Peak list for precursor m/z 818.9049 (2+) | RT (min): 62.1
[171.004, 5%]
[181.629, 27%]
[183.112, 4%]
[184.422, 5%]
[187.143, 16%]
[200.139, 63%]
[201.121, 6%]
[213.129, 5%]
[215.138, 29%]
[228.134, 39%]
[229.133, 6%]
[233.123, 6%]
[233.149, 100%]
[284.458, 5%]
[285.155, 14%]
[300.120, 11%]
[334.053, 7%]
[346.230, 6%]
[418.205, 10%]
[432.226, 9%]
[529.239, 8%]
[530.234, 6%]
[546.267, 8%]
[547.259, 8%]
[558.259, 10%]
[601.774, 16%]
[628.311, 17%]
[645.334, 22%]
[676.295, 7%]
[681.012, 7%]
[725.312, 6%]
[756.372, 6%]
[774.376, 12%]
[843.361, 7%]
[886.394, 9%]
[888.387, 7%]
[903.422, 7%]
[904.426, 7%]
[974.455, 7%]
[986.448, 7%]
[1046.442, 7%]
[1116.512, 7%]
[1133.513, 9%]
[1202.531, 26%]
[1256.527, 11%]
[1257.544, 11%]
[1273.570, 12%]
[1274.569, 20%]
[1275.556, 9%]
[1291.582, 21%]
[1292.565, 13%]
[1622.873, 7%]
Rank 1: NIGFNVEETESALTL 0.99
Modified residues: none
Elemental formula: C71H113N17O27
Explained intensity: 63%
Precursor neutral mass: 1635.795 Da
Specificity: one end was not made by the enzyme
Fragment annotation: 233.149 is y2; 346.230 is y3; 228.134 is b2; 285.155 is b3; 432.226 is b4; 546.267 is b5; 645.334 is b6; 774.376 is b7; 903.422 is b8; 1133.513 is b10; 1291.582 is b12; 215.138 is y2-H2O; 974.455 is y9-H2O; 529.239 is b5-NH3; 628.311 is b6-NH3; 756.372 is b7-H2O; 886.394 is b8-NH3; 986.448 is b9-H2O; 1202.531 is b11-H2O; 1273.570 is b12-H2O; 200.139 is a2; 418.205 is int(GFNV); 904.426 is b8 isotope

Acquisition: Sample source (organism): Saccharomyces cerevisiae. The sample: strain: BY4741; material: isolated vacuoles; genotype: wild type; time: stationary phase. Digest: trypsin. Spectra were recorded on Orbitrap Eclipse using HCD fragmentation.